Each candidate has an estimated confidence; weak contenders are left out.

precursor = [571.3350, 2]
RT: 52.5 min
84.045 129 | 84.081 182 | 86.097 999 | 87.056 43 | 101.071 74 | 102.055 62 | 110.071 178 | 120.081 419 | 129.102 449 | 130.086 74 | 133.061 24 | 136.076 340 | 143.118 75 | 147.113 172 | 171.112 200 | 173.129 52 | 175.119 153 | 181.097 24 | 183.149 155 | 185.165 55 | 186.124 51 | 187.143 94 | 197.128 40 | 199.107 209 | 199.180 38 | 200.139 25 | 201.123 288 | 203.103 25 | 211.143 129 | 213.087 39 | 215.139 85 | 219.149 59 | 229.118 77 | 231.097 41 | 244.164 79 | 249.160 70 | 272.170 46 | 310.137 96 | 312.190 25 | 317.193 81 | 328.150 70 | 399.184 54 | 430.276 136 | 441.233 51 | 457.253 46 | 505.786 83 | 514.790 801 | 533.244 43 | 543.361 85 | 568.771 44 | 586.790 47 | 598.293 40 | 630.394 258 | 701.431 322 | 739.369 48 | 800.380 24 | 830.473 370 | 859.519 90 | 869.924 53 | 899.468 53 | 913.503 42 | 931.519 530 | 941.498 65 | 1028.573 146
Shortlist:
1. IPTEASLIAAR	0.99
Modified residues: none
Chemical formula: C50H88N14O16
Intensity explained: 63%
Backbone bonds with an ion: 9 of 10
Taxon: Nasonia vitripennis
Observed mass: 1140.655 Da
Residues whose order the peaks leave open: none
What each peak is: 175.119 -> y1; 317.193 -> y3; 430.276 -> y4; 543.361 -> y5; 630.394 -> y6; 701.431 -> y7; 830.473 -> y8; 931.519 -> y9; 1028.573 -> y10; 514.790 -> y10²⁺; 211.143 -> b2; 312.190 -> b3; 441.233 -> b4; 913.503 -> y9-H2O; 505.786 -> y10-H2O²⁺; 183.149 -> a2; 171.112 -> internal PT-CO; 173.129 -> internal SL-CO; 181.097 -> internal PT-H2O; 199.107 -> internal PT; 201.123 -> internal SL; 203.103 -> internal TE-CO; 213.087 -> internal TE-H2O; 231.097 -> internal TE; 310.137 -> internal PTE-H2O; 328.150 -> internal PTE; 399.184 -> internal PTEA; 84.045 -> imm. E-H2O; 86.097 -> imm. L/I; 102.055 -> imm. E

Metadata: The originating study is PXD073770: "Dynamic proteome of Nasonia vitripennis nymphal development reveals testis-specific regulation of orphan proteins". Sample organism: Nasonia vitripennis. The peptides come from proteins digested with trypsin. The spectra were recorded on Q Exactive HF.